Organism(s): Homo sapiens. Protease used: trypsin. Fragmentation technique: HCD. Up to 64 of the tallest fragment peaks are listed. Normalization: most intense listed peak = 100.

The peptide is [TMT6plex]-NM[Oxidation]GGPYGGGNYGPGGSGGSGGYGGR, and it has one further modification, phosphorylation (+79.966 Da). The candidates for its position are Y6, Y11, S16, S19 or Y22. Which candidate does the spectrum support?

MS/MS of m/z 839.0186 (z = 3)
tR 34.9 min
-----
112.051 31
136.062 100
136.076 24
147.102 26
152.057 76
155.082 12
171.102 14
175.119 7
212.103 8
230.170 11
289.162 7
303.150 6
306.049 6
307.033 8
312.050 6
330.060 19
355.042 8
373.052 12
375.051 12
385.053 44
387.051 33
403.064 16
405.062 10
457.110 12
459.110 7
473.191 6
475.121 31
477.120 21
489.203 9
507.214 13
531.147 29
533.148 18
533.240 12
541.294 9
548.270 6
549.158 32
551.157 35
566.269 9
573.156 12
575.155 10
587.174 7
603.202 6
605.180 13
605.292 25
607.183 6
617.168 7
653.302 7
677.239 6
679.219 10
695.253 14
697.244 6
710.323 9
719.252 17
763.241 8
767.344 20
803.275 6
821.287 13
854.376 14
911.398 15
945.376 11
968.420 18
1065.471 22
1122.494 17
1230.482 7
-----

Evidence: b6 at 945.376 and b10 at 1230.482. Fits Y6. Does not fit Y11. Y6 accounts for y12 at 968.420, y13 at 1065.471 and y14 at 1122.494, which S16 cannot do. The signal assigned to y9 at 767.344, y12 at 968.420 and y13 at 1065.471 is compatible with Y6 and not with S19. The peptide is [TMT6plex]-NM[Oxidation]GGPY[Phospho]GGGNYGPGGSGGSGGYGGR, with the modification on Y6.

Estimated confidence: high
Fragment matches: b4 (605.292); Imm-Y (136.076); y13 (1065.471); y9 (767.344); y12 (968.420); y14 (1122.494); y11 (911.398); y10 (854.376); y13^2 (533.240); b6 (945.376); tag ion (230.170); y8 (710.323); b4-64 (541.294); y6 (566.269); GGP internal (212.103); y7 (653.302); y3 (289.162); y1 (175.119); b10 (1230.482); b3 (548.270)